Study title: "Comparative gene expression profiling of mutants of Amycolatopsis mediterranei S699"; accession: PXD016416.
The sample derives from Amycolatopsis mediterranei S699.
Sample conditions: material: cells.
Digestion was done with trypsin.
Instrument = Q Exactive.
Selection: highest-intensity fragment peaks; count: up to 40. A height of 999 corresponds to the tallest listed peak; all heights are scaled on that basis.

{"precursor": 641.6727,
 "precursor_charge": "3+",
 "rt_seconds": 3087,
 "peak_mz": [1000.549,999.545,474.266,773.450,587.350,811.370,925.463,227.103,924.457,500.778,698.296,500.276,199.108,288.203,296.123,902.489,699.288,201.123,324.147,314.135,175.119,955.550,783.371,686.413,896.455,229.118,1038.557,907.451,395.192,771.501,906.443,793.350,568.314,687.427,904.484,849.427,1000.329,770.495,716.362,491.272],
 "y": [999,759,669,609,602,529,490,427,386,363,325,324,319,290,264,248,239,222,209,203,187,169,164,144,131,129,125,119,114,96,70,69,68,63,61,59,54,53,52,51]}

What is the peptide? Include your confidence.
- WHSTGELLPESVLGELR: confident, 99%

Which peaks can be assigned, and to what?
175.119 -> y1 +R, 288.203 -> y2 +L, 474.266 -> y4 +GE, 587.350 -> y5 +L, 686.413 -> y6 +V, 773.450 -> y7 +S, 902.489 -> y8 +E, 999.545 -> y9 +P, 500.276 -> y9^2, 324.147 -> b2 +WH, 811.370 -> b7, 924.457 -> b8 +L, 491.272 -> y9-18^2, 906.443 -> b8-18, 716.362 -> b13-18^2, 896.455 -> a8, 199.108 -> internal PE-28, 227.103 -> internal PE, 296.123 -> internal PES-18, 314.135 -> internal PES, 500.778 -> y9^2 isotope

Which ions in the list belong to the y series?
y1, y2, y4, y5, y6, y7, y8 and y9.

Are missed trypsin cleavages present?
There are none.